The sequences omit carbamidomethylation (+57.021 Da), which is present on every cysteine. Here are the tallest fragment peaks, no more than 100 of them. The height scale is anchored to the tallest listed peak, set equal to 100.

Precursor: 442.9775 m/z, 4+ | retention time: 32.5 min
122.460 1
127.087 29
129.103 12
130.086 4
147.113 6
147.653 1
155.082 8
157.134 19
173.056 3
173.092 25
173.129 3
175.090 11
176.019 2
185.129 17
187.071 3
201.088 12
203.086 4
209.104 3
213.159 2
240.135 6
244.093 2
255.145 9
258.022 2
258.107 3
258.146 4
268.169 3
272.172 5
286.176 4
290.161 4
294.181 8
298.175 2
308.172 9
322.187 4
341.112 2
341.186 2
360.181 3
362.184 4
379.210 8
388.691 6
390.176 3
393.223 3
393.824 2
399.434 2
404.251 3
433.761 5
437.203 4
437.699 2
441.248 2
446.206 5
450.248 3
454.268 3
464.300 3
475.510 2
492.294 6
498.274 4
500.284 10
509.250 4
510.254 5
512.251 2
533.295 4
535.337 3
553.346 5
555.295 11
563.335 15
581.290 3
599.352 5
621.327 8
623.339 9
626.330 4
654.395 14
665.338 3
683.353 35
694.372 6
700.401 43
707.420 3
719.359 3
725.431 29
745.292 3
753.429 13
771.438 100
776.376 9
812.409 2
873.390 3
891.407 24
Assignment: AMGIHAIAIDGGEEKEK
Match probability: 0.99
Alternatives: none close
Formula: C75H125N21O26S
Monoisotopic mass: 1767.8825 Da
Precursor mass error: -0.9 ppm
Explained intensity: 19%
Species: Gibberella zeae
Order not shown by the fragments: A1-M2, G3-H5, A8-I9, G12-E13, K15-E16
Fragment matches: 147.113 (y1); 404.251 (y3); 533.295 (y4); 719.359 (y6); 360.181 (y6^2+); 776.376 (y7); 388.691 (y7^2+); 891.407 (y8); 446.206 (y8^2+); 203.086 (b2); 510.254 (b5); 581.290 (b6); 694.372 (b7); 129.103 (y1-H2O); 130.086 (y1-NH3); 258.146 (y2-H2O); 873.390 (y8-H2O); 437.203 (y8-H2O^2+); 437.699 (y8-NH3^2+); 621.327 (y12-H2O^2+); 175.090 (a2)

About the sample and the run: Organism(s): Fusarium graminearum. Sample details: extract: stress granule-enriched fraction. Protease used: trypsin. Instrument used: Q Exactive.